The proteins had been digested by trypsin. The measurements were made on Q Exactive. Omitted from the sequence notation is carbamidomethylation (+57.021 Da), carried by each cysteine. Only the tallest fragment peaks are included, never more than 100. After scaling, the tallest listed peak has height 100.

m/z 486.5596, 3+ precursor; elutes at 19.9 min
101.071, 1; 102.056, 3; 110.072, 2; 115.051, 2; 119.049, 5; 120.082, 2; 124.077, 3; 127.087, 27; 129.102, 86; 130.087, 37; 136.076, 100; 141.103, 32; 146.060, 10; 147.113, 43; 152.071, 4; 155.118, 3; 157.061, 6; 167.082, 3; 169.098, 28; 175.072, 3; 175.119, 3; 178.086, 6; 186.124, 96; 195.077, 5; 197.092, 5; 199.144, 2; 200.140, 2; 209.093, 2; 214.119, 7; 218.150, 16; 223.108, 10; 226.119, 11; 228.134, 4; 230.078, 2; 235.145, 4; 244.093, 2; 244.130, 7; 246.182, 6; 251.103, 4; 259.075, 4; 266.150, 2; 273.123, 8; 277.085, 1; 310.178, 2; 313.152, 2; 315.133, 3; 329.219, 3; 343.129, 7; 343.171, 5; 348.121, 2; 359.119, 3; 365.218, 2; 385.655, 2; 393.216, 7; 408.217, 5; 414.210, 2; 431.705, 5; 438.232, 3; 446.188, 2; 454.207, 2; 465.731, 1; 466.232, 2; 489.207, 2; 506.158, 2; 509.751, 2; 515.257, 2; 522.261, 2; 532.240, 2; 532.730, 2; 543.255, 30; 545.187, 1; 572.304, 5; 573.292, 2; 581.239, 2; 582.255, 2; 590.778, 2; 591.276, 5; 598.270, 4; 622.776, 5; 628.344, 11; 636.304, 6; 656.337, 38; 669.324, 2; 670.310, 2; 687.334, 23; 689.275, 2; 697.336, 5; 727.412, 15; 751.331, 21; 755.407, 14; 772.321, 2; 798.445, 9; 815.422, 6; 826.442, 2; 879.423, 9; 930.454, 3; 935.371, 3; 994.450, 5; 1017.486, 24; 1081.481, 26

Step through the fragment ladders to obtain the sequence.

The precursor at m/z 486.5596 with charge 3+ has a neutral mass of 1456.657 Da.

y ladder from the C-terminus, baseline water + proton = 19.018:
y1 147.113: +128.095 = K
y2 246.182: +99.069 = V
y3 393.216: +147.034 = M(+15.99)
y4 522.261: +129.045 = E
y5 636.304: +114.043 = N
y6 751.331: +115.027 = D
y7 879.423: +128.092 = K
y8 994.450: +115.027 = D
y9 1081.481: +87.031 = S
Step from the final y ion to the whole peptide (MH+): 376.18 = a gap that this step does not resolve

Reading, N- to C-terminus: <376.18>SDKDNEM(+15.99)VK (unresolved stretches are given as masses).

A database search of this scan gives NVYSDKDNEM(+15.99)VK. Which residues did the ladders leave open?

Gap 376.18 -> NVY (376.175)
The whole peptide comes to 1456.650 Da, against 1456.657 measured.

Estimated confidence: 0.99
Marked peaks: Y immonium 136.076, a(2) 186.124, y(1)-H2O 129.102, y(1) 147.113, y(1)-NH3 130.087, y(9) 1081.481, y(9)-CH4SO 1017.486, y(6)-CH4SO 687.334, y(6) 751.331, y(7) 879.423, b(2) 214.119, y(3) 393.216, y(5) 636.304, y(2) 246.182, y(7)-CH4SO 815.422, y(5)-CH4SO 572.304, b(2)-NH3 197.092, y(7)-NH3²⁺ 431.705, y(8) 994.450, y(10)²⁺ 622.776, E immonium 102.056, y(3)-CH4SO 329.219, y(8)-CH4SO 930.454, internal DNE 359.119, y(10)-CH4SO²⁺ 590.778, internal SDKD 446.188, internal DNEM(+15.99) 506.158, y(9)-NH3²⁺ 532.730, y(4) 522.261, y(9)-H2O²⁺ 532.240